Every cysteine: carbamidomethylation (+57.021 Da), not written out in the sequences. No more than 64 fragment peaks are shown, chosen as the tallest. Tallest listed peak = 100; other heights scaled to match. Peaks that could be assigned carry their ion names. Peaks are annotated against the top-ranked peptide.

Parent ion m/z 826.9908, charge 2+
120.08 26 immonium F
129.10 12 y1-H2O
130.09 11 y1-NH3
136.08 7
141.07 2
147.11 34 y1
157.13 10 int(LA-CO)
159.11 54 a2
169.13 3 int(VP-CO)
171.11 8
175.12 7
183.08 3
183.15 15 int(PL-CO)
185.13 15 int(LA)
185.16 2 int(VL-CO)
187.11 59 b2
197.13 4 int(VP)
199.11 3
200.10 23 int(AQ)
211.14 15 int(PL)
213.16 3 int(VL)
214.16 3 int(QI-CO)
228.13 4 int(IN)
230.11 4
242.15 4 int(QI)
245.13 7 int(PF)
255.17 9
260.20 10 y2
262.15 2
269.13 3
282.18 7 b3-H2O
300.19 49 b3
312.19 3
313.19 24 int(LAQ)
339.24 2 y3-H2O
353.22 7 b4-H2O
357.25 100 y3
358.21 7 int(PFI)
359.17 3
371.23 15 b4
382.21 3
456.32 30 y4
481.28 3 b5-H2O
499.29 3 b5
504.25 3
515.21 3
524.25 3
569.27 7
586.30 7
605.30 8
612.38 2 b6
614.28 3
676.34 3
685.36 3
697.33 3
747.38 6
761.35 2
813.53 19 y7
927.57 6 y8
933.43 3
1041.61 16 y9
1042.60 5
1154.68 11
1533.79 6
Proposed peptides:
1) SVLAQINNPFIVPLK | very strong, 99%
Calculated mass: 1651.9661 Da | Mass error: +0.6 ppm | Intensity explained: 82% | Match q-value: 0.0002 | Precursor neutral mass: 1651.967 Da | Order taken from the database: S1-V2, P9-I11

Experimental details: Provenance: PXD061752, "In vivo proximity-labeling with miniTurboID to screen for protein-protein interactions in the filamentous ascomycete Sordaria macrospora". The sample under study is from Sordaria macrospora. For digestion, trypsin was used. These spectra were measured on Q Exactive HF. Processing: isotope clusters collapsed and converted to charge 1; other peaks left as measured.